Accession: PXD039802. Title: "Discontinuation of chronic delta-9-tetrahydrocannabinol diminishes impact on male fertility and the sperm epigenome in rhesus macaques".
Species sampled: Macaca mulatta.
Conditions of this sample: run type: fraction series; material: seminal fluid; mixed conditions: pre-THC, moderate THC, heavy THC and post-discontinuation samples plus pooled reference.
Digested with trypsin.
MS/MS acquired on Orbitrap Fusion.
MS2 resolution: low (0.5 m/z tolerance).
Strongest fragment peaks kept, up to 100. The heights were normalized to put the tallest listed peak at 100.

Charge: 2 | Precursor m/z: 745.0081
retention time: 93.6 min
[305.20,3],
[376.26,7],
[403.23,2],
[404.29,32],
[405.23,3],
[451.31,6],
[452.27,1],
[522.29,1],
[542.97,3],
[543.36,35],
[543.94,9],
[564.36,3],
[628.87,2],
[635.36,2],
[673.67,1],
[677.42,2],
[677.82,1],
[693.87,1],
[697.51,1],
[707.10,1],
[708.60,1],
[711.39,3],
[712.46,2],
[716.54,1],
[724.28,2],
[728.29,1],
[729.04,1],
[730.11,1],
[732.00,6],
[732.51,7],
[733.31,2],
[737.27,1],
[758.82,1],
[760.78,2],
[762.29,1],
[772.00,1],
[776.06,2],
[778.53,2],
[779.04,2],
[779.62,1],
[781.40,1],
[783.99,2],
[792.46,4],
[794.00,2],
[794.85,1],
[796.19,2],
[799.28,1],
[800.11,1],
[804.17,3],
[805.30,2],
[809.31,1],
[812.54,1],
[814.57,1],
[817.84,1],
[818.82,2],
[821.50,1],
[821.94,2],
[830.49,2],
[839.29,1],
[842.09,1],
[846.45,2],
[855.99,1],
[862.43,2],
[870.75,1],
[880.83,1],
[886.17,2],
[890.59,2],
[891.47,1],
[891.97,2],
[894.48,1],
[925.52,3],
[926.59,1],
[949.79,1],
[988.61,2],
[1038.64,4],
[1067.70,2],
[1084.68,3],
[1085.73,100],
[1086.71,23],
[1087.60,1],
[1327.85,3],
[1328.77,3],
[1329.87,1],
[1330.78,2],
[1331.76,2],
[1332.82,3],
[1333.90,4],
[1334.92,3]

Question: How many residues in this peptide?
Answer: Its length is 8 residues.

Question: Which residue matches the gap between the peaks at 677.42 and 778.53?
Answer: It works out to 101.11, which fits threonine (T) (residue mass 101.05).

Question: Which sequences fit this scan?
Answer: (tmtpro)-VPPLTLLK(tmtpro)
Chance of being right: 99%

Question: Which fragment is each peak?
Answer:
ion	m/z
a1	376.26
b1	404.29
b1 13C	405.23
y1	451.31
y1 13C	452.27
y7(2+)	543.36
y2	564.36
y3	677.42
b4	711.39
y4	778.53
b6	925.52
b6 13C	926.59
b7	1038.64
y7	1085.73
y7 13C	1086.71

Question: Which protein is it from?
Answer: Serpin family F member 2 (SERPINF2, F7BTD3), residues 147 to 154; number of other genes with the same peptide: 1.

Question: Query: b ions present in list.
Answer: b1, b4, b6 and b7.